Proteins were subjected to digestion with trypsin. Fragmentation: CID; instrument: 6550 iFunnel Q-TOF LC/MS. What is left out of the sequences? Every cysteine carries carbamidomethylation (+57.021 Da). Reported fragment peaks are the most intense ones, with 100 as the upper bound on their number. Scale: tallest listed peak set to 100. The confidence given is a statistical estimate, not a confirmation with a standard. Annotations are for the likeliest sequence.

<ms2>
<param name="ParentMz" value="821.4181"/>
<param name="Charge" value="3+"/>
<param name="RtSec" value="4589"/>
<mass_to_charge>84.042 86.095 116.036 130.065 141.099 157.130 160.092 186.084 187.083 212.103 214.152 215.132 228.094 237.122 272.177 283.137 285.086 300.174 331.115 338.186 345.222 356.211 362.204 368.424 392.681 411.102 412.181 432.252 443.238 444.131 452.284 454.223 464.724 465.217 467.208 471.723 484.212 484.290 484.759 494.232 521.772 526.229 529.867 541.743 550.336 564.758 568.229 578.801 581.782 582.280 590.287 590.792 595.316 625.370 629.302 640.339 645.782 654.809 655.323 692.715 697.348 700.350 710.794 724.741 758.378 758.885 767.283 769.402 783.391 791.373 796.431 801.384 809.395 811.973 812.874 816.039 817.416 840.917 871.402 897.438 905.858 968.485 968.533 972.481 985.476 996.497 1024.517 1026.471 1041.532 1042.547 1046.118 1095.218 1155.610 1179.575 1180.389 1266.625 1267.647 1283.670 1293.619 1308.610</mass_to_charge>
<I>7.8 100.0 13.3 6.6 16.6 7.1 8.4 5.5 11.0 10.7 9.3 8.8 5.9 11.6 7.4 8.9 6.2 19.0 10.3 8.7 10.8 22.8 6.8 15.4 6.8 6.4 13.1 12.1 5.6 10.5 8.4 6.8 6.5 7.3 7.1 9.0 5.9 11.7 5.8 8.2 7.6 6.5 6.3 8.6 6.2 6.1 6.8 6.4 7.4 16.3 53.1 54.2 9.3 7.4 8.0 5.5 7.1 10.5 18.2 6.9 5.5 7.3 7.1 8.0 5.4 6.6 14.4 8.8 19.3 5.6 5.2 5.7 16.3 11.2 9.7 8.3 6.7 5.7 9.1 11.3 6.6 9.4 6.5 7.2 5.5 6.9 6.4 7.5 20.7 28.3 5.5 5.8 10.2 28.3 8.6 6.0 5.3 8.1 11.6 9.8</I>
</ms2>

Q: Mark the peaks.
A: imm L/I 86.095; y11(2+) isotope 590.792; y11(2+) 590.287; y11 1179.575; b9 1041.532; y7 783.391; b2 300.174; int EPNA 412.181; y4 432.252; b4 484.290; y8 897.438; y3 345.222; y12(2+) 654.809; y12 1308.610; y9 968.485; y5 595.316; int PNA 283.137; b11 1283.670; a2 272.177; y11-NH3(2+) 581.782; y14-H2O(2+) 758.885; b9-NH3 1024.517; b11-NH3 1266.625; int PNANS 484.212

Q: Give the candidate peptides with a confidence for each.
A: LWLANSDQLIEPNANSTYSGLR
Assignment confidence: firm

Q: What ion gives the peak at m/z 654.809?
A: m/z 654.809 corresponds to y12(2+), i.e. the last 12 residues (EPNANSTYSGLR), charge 2+.

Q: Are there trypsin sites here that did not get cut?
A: Zero missed sites.

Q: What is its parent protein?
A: Glycine-rich protein (L484_021067, W9R1K2, Morus notabilis), residues 204 to 225.